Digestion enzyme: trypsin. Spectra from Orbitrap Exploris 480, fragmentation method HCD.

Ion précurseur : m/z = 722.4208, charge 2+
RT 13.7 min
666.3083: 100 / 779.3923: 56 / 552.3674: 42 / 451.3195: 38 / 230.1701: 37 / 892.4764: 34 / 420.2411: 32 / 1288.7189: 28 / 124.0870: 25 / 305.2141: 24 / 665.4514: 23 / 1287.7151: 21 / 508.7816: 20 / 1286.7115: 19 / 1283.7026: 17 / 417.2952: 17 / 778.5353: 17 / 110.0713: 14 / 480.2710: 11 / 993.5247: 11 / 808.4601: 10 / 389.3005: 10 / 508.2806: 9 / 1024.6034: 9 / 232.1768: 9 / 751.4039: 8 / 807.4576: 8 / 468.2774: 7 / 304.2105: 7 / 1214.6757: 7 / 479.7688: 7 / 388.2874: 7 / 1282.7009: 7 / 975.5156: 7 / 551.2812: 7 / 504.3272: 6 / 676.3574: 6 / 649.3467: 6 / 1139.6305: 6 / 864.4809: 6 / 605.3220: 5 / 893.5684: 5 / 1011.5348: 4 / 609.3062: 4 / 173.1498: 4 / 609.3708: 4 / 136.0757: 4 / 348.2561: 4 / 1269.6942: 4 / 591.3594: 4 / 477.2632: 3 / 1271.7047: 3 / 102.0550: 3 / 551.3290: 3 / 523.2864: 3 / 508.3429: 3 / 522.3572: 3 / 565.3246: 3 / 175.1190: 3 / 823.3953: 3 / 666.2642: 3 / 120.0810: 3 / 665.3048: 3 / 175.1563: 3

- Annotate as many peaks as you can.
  [(451.3195, "y1 +K[+304.2071]"), (552.3674, "y2 +T"), (665.4514, "y3 +I"), (778.5353, "y4 +I"), (893.5684, "y5 +D"), (1024.6034, "y6 +M"), (420.2411, "b1 +[+304.2071]-D"), (551.2812, "b2 +M"), (666.3083, "b3 +D"), (779.3923, "b4 +I"), (892.4764, "b5 +I"), (993.5247, "b6 +T"), (975.5156, "b6-H2O"), (523.2864, "a2"), (864.4809, "a5"), (305.2141, "intact tag")]

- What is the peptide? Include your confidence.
  1. [+304.2071]-DMDIITK[+304.2071] (very strong, 99%)